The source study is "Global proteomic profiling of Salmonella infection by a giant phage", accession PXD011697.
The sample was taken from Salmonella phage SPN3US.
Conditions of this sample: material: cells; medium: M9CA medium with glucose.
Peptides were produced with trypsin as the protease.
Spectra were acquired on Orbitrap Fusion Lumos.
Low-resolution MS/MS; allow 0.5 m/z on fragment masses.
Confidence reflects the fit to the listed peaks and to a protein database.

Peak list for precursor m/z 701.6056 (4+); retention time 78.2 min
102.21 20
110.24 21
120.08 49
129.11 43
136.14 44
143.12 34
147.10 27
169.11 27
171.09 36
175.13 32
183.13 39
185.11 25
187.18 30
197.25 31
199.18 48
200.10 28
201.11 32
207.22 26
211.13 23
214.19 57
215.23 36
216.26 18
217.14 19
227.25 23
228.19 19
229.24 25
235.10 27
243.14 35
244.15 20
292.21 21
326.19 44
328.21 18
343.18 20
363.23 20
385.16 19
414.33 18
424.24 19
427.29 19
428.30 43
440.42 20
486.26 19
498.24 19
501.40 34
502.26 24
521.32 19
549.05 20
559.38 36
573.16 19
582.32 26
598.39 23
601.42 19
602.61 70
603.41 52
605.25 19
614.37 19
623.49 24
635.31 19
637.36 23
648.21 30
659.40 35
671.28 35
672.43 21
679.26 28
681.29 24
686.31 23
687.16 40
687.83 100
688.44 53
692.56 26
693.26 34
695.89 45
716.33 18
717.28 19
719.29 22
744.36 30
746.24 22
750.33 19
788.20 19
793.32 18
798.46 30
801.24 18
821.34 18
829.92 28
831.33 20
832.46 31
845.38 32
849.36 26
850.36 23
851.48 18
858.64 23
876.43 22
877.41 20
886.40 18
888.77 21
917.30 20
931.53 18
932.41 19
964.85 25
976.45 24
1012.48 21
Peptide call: VNPIDFENSEGNLGLSN(+0.98)AVLHHLANK, fairly confident, 85%
Modified residues: deamidation on N17; Chemical formula: C122H191N35O41; Precursor mass error: -0.1 ppm; Explained intensity: 19%; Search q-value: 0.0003; Precursor neutral mass: 2802.393 Da; Order taken from the database: V1-N2, P3-I4, D5-F6, E7-E10, G11-L13, G14-A18, H22-N25
Matched peaks: 147.10 [y1], 582.32 [y5], 719.29 [y6], 832.46 [y7], 931.53 [y8], 687.83 [y13²⁺], 829.92 [y16²⁺], 214.19 [b2], 424.24 [b4], 686.31 [b6], 129.11 [y1-H2O], 243.14 [y2-H2O], 427.29 [y4-H2O], 521.32 [b5-H2O], 110.24 [immonium H], 120.08 [immonium F]